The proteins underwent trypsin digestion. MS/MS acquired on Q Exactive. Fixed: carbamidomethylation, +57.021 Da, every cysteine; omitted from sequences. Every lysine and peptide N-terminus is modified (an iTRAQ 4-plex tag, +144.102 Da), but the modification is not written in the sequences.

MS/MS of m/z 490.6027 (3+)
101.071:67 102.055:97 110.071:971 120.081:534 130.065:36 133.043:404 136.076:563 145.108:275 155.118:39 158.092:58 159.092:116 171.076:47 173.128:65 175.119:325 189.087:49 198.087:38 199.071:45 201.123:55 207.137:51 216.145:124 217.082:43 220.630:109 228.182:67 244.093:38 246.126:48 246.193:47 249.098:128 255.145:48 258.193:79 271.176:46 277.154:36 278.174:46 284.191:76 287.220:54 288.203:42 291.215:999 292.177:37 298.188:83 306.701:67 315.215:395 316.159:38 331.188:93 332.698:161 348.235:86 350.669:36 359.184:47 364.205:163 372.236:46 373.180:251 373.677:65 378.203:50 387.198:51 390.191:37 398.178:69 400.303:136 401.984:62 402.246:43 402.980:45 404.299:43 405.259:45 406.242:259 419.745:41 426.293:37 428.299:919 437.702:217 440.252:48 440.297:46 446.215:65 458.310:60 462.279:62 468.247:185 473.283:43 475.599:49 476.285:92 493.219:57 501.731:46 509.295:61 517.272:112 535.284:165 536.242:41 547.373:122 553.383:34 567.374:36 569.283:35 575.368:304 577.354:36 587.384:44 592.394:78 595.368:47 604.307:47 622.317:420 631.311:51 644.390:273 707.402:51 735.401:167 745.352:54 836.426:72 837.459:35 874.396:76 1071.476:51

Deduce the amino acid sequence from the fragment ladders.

A neutral mass of 1468.786 Da follows from the precursor at m/z 490.6027 with charge 3+.

Starting from water plus a proton (19.018), the y series reads from the C-terminus:
y1 291.215: +272.197 = K(+144.10)
y2 406.242: +115.027 = D
y3 535.284: +129.042 = E
y4 622.317: +87.033 = S
Step from the final y ion to the whole peptide (MH+): 847.48 = a stretch that the mass alone does not identify

Start at 1.007 (a proton) and follow the b series from the N-terminus:
b1 216.145: +215.138 = A with the terminal +144.10
b2 315.215: +99.070 = V
b3 428.299: +113.084 = L/I
b4 575.368: +147.069 = F
b5 735.401: +160.033 = C(+57.02)

Joining the ladders at b 735.401 and y 622.317: 113.08 = L/I

The assignment is AVLFCLSEDK, and calculation gives its mass as 1468.784 Da. The masses do not tell L from I, so that choice is not read from the ladders.

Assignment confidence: confident, 99%
Interpreted peaks: 291.215 y(1); 406.242 y(2); 535.284 y(3); 622.317 y(4); 216.145 b(1); 315.215 b(2); 428.299 b(3); 575.368 b(4); 735.401 b(5); 517.272 y(3)-H2O; 604.307 y(4)-H2O; 287.220 a(2); 400.303 a(3); 547.373 a(4); 707.402 a(5); 102.055 imm E; 120.081 imm F; 133.043 imm C(cam); 145.108 cleaved tag